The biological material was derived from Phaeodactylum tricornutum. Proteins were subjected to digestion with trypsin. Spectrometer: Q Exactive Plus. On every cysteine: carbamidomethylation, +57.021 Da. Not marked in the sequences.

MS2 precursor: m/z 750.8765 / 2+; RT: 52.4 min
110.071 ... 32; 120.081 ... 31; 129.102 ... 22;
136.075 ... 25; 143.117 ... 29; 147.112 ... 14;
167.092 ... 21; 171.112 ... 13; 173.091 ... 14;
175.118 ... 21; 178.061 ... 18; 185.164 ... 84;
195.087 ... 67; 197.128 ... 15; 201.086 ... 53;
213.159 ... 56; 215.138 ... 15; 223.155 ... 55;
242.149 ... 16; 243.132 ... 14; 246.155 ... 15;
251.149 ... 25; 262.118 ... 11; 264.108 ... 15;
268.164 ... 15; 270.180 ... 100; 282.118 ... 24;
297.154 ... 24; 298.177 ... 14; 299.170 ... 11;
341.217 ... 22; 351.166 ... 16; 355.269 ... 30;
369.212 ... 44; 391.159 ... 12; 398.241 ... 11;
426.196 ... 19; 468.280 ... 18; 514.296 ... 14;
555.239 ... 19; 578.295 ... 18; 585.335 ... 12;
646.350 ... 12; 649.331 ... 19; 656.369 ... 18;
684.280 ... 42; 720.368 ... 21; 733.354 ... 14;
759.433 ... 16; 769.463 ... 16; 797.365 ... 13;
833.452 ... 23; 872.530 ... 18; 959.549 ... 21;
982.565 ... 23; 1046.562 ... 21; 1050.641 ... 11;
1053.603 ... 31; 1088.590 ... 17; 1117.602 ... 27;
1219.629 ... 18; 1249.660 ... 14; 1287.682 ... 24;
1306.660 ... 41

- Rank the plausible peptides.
  GHSMESILASIEAR (confident)

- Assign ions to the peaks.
  110.071: imm(H) | 167.092: a2 | 175.118: y1 | 195.087: b2 | 246.155: y2 | 264.108: b3-H2O | 282.118: b3 | 646.350: y6 | 759.433: y7 | 959.549: y9 | 1088.590: y10 | 1219.629: y11 | 1306.660: y12